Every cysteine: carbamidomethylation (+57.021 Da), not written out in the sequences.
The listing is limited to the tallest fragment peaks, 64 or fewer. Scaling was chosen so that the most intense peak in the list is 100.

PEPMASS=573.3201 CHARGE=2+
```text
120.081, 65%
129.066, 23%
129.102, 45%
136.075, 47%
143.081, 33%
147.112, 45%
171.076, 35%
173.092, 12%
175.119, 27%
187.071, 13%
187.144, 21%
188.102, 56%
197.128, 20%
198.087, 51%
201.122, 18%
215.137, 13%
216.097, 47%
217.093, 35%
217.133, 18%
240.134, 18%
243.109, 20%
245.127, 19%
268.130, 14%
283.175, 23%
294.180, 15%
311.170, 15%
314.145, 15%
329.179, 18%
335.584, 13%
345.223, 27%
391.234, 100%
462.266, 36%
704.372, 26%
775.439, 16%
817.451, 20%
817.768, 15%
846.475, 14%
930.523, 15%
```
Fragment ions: 120.081 = imm F, 129.102 = y1-H2O, 147.112 = y1, 187.144 = int. TI-CO, 188.102 = a2, 197.128 = int. TI-H2O, 198.087 = b2-H2O, 215.137 = int. TI, 216.097 = b2, 217.133 = int. PF-CO, 243.109 = int. NQ, 245.127 = int. PF, 294.180 = y2, 311.170 = b3-H2O, 314.145 = int. NQA, 329.179 = b3, 391.234 = y3, 462.266 = y4, 704.372 = y6, 817.451 = y7, 930.523 = y8
Sequences that fit:
1. NTIINQAPFK (near certain)
Mods: none | Elemental formula: C52H84N14O15 | Precursor mass error: +1.4 ppm | Explained intensity: 64% | Cleavages seen: 7 of 9 | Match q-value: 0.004 | Protein match: Translation elongation factor eEF-1 subunit gamma (KXV57_000840, A0A229XS32) | Residues: 195-204 | Neutral mass: 1144.626 Da | Cleavage: one end was not made by the enzyme | Stretches of unproven order: N1-T2, N5-Q6

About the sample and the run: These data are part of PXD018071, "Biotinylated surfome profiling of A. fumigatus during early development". Sample from Aspergillus fumigatus CEA10. Recorded for this sample: strain: CEA10; extract: SDS buffer extract. The protease used was trypsin. The data come from Q Exactive HF.